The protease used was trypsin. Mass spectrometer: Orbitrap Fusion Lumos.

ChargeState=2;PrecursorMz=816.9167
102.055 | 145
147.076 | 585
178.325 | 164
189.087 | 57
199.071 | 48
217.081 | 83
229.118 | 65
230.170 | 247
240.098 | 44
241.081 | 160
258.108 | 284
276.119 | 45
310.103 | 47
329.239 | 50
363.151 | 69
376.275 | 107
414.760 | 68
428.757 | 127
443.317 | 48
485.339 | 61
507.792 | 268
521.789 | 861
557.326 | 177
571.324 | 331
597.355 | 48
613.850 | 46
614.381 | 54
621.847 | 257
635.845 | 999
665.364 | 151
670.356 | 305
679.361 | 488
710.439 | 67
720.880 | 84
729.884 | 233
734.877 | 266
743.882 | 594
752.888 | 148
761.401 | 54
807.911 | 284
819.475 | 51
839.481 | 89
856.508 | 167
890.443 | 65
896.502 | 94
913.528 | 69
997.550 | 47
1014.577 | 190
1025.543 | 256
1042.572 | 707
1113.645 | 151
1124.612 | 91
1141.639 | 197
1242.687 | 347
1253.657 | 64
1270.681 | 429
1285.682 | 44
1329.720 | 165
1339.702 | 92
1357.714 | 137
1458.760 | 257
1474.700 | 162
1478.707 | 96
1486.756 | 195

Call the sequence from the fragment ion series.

Since the precursor at m/z 816.9167 has charge 2+, its neutral mass is 1631.819 Da.

y series | from C-terminus | start H2O + H+ (19.018):
y1 147.076: +128.058 = Q
y2 276.119: +129.043 = E
y3 363.151: +87.032 = S
Last y ion to whole peptide (MH+): 1269.68 = a gap of unknown composition

b series read N-terminus first; origin at a proton (1.007):
b1 329.239: +328.232 = V with the terminal +229.16
b2 485.339: +156.100 = R
b3 614.381: +129.042 = E
b5 856.508: +242.127 = a mass that would fit E + L/I
b6 913.528: +57.020 = G
b7 1042.572: +129.044 = E
b8 1141.639: +99.067 = V
b9 1270.681: +129.042 = E
b10 1357.714: +87.033 = S
b11 1486.756: +129.042 = E
Remainder from the last b ion to MH+ minus water: 128.06 = Q

Partial sequence: [TMT6plex]-VRE<242.127>GEVESEQ.

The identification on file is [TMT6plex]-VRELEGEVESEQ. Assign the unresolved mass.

- LE: calculated 242.127, observed 242.127
Total: 1631.821 Da calculated, 1631.819 Da from the precursor.

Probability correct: 99%
Explained peaks:
* 102.055 = immonium E
* 147.076 = y1
* 189.087 = internal ES-CO
* 199.071 = internal ES-H2O
* 217.081 = internal ES
* 229.118 = internal EV
* 230.170 = intact tag
* 258.108 = y2-H2O
* 276.119 = y2
* 329.239 = b1
* 363.151 = y3
* 485.339 = b2
* 521.789 = b7++
* 571.324 = b8++
* 597.355 = b3-NH3
* 614.381 = b3
* 635.845 = b9++
* 670.356 = b10-H2O++
* 679.361 = b10++
* 710.439 = b4-NH3
* 734.877 = b11-H2O++
* 743.882 = b11++
* 807.911 = precursor-H2O++
* 839.481 = b5-NH3
* 856.508 = b5
* 896.502 = b6-NH3
* 913.528 = b6
* 1014.577 = a7
* 1025.543 = b7-NH3
* 1042.572 = b7
* 1113.645 = a8
* 1124.612 = b8-NH3
* 1141.639 = b8
* 1242.687 = a9
* 1253.657 = b9-NH3
* 1270.681 = b9
* 1329.720 = a10
* 1339.702 = b10-H2O
* 1357.714 = b10
* 1458.760 = a11
* 1486.756 = b11